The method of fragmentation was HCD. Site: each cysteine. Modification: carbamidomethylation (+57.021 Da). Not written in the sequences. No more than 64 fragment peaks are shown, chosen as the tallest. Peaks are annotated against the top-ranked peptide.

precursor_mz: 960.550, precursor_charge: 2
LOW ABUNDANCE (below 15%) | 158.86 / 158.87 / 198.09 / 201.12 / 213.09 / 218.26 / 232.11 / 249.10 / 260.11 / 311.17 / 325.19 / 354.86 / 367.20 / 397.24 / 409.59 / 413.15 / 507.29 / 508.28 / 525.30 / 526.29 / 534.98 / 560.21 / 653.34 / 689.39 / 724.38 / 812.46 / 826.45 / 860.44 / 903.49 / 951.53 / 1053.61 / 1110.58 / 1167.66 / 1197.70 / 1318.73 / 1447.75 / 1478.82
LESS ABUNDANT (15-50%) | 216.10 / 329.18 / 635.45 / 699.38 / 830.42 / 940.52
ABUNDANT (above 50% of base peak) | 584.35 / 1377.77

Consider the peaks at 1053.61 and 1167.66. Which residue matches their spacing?
The distance between the peaks is 114.05, which fits the residue mass of asparagine (N), 114.04.

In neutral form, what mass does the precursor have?
Neutral mass: 1919.085 Da; formula: (m/z − 1.00728) × 2.

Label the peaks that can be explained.
584.35  y5
699.38  y6 +D
812.46  y7 +I
940.52  y8 +Q
1053.61  y9 +L
1167.66  y10 +N
1377.77  y12 +PL
689.39  y12++
1478.82  y13 +T
216.10  b2 +QS
329.18  b3 +L
198.09  b2-H2O
311.17  b3-H2O
525.30  b5-H2O
526.29  b5-NH3
1318.73  b12-H2O
951.53  precursor-H2O++
201.12  internal-SL
213.09  internal-DP
325.19  internal-PLN

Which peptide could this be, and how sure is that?
QSLLTPLNLQIDPAIQR
Match confidence: confident, 99%
Competing matches: none close

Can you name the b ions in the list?
b2 and b3.

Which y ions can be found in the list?
y5, y6, y7, y8, y9, y10, y12 and y13.

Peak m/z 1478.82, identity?
At m/z 1478.82 the ion is y13, which denotes the last 13 residues (TPLNLQIDPAIQR), charge 1+.

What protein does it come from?
Keratin, type II cytoskeletal 6B (KRT6B, P04259), residues 142 to 158; the same sequence is also encoded elsewhere (other genes: 1).